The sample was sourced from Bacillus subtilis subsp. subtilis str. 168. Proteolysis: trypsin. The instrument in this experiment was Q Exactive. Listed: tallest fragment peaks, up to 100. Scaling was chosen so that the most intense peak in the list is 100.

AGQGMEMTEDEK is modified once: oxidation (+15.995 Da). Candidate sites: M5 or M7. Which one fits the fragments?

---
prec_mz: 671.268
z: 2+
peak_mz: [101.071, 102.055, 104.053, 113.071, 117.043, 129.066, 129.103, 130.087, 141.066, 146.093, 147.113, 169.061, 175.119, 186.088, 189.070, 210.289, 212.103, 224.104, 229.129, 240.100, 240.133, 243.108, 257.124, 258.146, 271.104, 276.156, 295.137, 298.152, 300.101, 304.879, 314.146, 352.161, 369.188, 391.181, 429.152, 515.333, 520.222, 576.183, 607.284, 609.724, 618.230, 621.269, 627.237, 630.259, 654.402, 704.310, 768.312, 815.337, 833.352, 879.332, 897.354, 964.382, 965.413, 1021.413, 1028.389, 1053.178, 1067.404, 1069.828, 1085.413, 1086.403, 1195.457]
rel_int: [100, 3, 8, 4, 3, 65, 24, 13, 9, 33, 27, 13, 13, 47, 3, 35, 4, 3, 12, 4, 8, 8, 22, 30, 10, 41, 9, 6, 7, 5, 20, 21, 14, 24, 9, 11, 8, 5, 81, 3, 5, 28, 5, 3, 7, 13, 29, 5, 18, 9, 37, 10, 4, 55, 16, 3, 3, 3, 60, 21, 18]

Site = M7; peptide = AGQGMEM(+15.99)TEDEK. y(6) at 768.312 and y(7) at 897.354 can be explained by M7 but not by M5.

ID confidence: 99%
What each peak is:
mz,ion
101.07,a(2)
129.07,b(2)
1085.41,y(9)
1021.41,y(9)-64
186.09,int GQ
276.16,y(2)
897.35,y(7)
258.15,y(2)-18
768.31,y(6)
621.27,y(5)
147.11,y(1)
391.18,y(3)
129.10,y(1)-18
257.12,b(3)
314.15,b(4)
833.35,y(7)-64
1195.46,y(10)-18
1028.39,y(8)
130.09,y(1)-17
704.31,y(6)-64
229.13,a(3)
879.33,y(7)-18
520.22,y(4)
104.05,M immonium
243.11,int GQG
627.24,y(11)-17^2
240.10,b(3)-17
1067.40,y(9)-18
189.07,int GM
102.06,E immonium